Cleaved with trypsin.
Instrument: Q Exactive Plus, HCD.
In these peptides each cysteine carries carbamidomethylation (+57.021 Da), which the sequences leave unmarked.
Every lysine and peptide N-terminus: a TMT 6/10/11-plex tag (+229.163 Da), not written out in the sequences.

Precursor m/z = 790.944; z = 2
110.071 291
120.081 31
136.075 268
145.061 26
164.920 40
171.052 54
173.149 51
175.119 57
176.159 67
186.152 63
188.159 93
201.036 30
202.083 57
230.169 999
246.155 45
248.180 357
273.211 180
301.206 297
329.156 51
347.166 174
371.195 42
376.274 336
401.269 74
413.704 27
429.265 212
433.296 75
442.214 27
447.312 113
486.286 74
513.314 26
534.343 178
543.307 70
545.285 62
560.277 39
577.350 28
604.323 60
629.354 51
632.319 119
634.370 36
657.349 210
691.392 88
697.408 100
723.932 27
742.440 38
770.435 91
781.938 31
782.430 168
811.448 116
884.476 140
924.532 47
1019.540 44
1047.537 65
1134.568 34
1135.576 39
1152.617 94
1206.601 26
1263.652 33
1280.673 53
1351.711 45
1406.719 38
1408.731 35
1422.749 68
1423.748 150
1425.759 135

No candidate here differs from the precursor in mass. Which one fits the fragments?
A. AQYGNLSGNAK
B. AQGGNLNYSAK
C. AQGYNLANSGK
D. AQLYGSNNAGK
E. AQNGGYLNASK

Candidate B. Matching the b and y ions to the spectrum gives 7 for A, 17 for B, 8 for C, 6 for D and 10 for E.

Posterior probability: 0.99
Fragment ions: {"136.08": "imm(Y)", "230.17": "intact tag", "273.21": "a1", "301.21": "b1", "376.27": "y1", "401.27": "a2", "429.27": "b2", "447.31": "y2", "486.29": "b3", "534.34": "y3", "543.31": "b4", "629.35": "a5", "657.35": "b5", "697.41": "y4", "742.44": "a6", "770.44": "b6", "781.94": "precursor-H2O++", "782.43": "precursor-NH3++", "811.45": "y5", "884.48": "b7", "924.53": "y6", "1019.54": "a8", "1047.54": "b8", "1134.57": "b9", "1135.58": "b9 isotope", "1152.62": "y9", "1263.65": "y10-NH3", "1280.67": "y10"}